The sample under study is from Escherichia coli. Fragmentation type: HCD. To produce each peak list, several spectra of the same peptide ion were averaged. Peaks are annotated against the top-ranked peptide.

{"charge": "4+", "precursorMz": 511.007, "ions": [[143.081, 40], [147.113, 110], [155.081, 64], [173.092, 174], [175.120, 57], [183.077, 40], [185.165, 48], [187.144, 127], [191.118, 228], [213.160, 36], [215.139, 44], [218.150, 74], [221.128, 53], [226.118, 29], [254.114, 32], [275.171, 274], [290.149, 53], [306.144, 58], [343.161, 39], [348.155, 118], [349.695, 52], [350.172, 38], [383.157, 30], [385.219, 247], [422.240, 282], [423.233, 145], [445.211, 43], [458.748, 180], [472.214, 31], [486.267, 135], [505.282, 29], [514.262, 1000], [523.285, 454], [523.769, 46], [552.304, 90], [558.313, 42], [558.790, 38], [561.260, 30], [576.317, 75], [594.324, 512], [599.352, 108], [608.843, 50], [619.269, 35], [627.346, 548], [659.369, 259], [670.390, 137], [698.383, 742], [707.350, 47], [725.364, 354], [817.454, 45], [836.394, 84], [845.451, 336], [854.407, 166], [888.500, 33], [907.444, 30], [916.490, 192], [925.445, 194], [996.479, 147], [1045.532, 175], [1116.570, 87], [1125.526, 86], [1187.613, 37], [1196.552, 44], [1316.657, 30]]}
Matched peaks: y1 +K = 147.113 | y2 +A = 218.150 | y3 +G = 275.171 | y4 +F = 422.240 | y5 +T = 523.285 | y6 +A = 594.324 | y7 +M = 725.364 | y8 +E = 854.407 | y9 +A = 925.445 | y10 +A = 996.479 | y11 +E = 1125.526 | y12 +A = 1196.552 | b3 +RID = 385.219 | b4 +E = 514.262 | b5 +I = 627.346 | b6 +A = 698.383 | b6(2+) = 349.695 | b7 +F = 845.451 | b7(2+) = 423.233 | b8 +A = 916.490 | b8(2+) = 458.748 | b9 +E = 1045.532 | b10 +A = 1116.570 | b10(2+) = 558.790 | b11 +A = 1187.613 | b12 +E = 1316.657 | y5-18 = 505.282 | y6-18 = 576.317 | y7-18 = 707.350 | y8-18 = 836.394 | a4 = 486.267 | a5 = 599.352 | a6 = 670.390 | a7 = 817.454 | a8 = 888.500 | int. AA = 143.081 | int. AT-18 = 155.081 | int. AT = 173.092 | int. AFA = 290.149 | int. TFG = 306.144 | int. AEAA = 343.161 | int. FAE = 348.155
Candidate: RIDEIAFAEAAEMATFGAK, probability 0.99
PTMs: none
Elemental formula: C90H141N23O29S
Explained intensity: 85%
Protein match: Lysine-sensitive aspartokinase 3 (lysC, P08660)
Position in protein: 239-257
Organism: Escherichia coli
Order taken from the database: R1-D3